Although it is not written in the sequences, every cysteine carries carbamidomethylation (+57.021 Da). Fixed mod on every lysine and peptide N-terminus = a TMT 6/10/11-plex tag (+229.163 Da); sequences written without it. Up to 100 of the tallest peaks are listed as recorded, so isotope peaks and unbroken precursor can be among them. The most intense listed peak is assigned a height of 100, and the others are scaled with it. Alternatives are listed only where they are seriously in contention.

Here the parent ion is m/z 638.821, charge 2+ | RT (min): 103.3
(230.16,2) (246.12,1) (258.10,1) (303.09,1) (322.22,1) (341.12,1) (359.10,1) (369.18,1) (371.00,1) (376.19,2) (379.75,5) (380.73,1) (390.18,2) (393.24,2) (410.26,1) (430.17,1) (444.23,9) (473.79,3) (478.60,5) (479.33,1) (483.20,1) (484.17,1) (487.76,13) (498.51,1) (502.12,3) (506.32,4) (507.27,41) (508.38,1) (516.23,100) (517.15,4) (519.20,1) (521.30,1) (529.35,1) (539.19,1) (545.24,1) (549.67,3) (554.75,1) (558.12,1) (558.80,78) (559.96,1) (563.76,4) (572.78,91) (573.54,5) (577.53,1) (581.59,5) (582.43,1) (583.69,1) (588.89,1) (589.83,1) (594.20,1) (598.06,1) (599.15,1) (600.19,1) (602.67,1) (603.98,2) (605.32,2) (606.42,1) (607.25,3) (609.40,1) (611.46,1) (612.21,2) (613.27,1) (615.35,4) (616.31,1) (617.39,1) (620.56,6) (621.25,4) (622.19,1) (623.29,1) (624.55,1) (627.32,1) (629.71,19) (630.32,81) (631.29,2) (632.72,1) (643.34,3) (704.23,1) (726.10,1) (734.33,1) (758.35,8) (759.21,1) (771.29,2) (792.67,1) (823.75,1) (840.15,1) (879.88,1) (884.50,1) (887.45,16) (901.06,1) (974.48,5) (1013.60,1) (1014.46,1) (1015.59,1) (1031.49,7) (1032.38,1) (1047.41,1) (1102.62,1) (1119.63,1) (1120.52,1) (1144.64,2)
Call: YLHDESGLN
How sure: 99%
Could also be: -
Molecular formula: C53[13C]4H86N13[15N]O19; Bonds covered: 8 of 8; Precursor neutral mass: 1275.627 Da; Residues whose order the peaks leave open: none
Fragment annotation: 390.18 y4, 393.24 b1, 506.32 b2, 643.34 b3, 758.35 b4, 379.75 b4(2+), 887.45 b5, 444.23 b5(2+), 974.48 b6, 487.76 b6(2+), 1031.49 b7, 516.23 b7(2+), 1144.64 b8, 572.78 b8(2+), 502.12 y5-NH3, 507.27 b7-H2O(2+), 615.35 a3, 629.71 prec-H2O(2+), 759.21 b4 isotope, 1032.38 b7 isotope

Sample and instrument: The sample originates from Rattus norvegicus. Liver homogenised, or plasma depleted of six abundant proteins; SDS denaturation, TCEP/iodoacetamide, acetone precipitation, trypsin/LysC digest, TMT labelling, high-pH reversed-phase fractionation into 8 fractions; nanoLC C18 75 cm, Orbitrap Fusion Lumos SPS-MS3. Recorded for this sample: strain: Han Wistar (RjHan:WI); time: 12 weeks on diet; diet: CDAA and CSAA animals mixed in one TMT plex. Enzymatic digestion was performed using trypsin. The spectra come from Orbitrap Fusion Lumos, and fragmentation was by CID. The fragment scans are low resolution (about ±0.5 m/z).